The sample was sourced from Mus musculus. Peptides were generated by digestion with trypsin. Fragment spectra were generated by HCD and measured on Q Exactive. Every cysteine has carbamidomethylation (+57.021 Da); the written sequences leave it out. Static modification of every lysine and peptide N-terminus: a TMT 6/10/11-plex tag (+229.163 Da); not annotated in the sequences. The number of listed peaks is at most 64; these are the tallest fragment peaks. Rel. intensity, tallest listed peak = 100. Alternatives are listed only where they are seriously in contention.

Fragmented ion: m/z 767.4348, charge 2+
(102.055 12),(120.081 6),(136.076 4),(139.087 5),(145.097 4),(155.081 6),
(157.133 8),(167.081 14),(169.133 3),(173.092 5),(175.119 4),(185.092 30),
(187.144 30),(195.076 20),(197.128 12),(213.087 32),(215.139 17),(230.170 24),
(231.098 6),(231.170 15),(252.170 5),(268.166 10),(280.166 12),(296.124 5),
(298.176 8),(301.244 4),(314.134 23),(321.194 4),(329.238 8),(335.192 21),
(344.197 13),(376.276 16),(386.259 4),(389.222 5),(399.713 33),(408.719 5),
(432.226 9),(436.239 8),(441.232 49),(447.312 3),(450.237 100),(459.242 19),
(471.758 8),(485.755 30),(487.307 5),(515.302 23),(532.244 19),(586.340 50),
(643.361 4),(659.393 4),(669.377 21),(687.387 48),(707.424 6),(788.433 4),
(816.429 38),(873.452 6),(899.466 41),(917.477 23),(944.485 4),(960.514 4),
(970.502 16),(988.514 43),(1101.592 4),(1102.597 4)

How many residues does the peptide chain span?
13 amino acid residues.

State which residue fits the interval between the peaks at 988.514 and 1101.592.
Observed 113.078, residue mass 113.084, matched to leucine or isoleucine (L/I).

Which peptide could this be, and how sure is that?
{"VGEATETALTTLV": "99%"}

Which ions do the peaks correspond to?
immonium E = 102.055, intact tag = 230.170, y2 = 231.170, a1 = 301.244, b1 = 329.238, b2 = 386.259, a3 = 487.307, b3 = 515.302, b4 = 586.340, a5 = 659.393, b5-H2O = 669.377, b5 = 687.387, a6 = 788.433, b6 = 816.429, b7-H2O = 899.466, b7 = 917.477, a8 = 960.514, b8-H2O = 970.502, b8 = 988.514, b9 = 1101.592, b9 iso1 = 1102.597

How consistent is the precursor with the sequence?
Computed m/z 767.4323, giving +3.3 ppm error.